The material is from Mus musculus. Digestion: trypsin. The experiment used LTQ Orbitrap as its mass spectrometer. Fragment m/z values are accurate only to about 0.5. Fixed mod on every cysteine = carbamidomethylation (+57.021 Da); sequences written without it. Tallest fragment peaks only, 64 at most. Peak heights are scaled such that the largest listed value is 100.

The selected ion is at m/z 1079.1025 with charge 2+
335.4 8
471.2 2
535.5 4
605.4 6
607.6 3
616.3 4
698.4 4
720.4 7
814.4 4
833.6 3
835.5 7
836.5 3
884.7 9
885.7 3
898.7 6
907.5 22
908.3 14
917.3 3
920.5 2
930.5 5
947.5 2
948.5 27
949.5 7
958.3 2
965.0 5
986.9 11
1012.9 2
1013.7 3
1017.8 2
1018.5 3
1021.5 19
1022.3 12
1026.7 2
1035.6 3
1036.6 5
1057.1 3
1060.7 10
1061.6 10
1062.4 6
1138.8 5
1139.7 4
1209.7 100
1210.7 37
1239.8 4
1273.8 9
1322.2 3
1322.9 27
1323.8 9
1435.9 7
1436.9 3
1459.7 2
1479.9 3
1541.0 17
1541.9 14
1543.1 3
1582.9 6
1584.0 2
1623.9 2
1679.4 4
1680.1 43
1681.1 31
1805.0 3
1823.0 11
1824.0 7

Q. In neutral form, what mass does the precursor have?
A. The value is 2156.190 Da, the product of (m/z − 1.00728) and 2.

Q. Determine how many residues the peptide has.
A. It has 19 residues.

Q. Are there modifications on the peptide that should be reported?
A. Reportable modification: yes; a heavy SILAC label on K4 and a heavy SILAC label on R19.

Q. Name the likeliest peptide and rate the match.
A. DLDK(+6)PFLLPVESVYSIPGR(+6)
Confidence in the match: secure, 99%

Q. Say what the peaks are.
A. y3 = 335.4 | y5 = 535.5 | y11^2 = 605.4 | y6 = 698.4 | b7 = 835.5 | b7+i = 836.5 | y8 = 884.7 | y8+i = 885.7 | y16^2 = 907.5 | a8 = 920.5 | b8-H2O = 930.5 | b8 = 948.5 | b8+i = 949.5 | y9 = 1013.7 | y18^2 = 1021.5 | y11 = 1209.7 | y11+i = 1210.7 | b11 = 1273.8 | y12 = 1322.9 | y12+i = 1323.8 | y13 = 1435.9 | y13+i = 1436.9 | b13 = 1459.7 | y14 = 1582.9 | y14+i = 1584.0 | y15 = 1680.1 | y15+i = 1681.1 | b16-H2O = 1805.0 | b16 = 1823.0 | b16+i = 1824.0

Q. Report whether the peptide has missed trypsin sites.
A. No.

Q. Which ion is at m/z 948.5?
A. The m/z 948.5 peak is b8, meaning the first 8 residues (DLDKPFLL), charge 1+.

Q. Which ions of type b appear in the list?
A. b7, b8, b11, b13 and b16.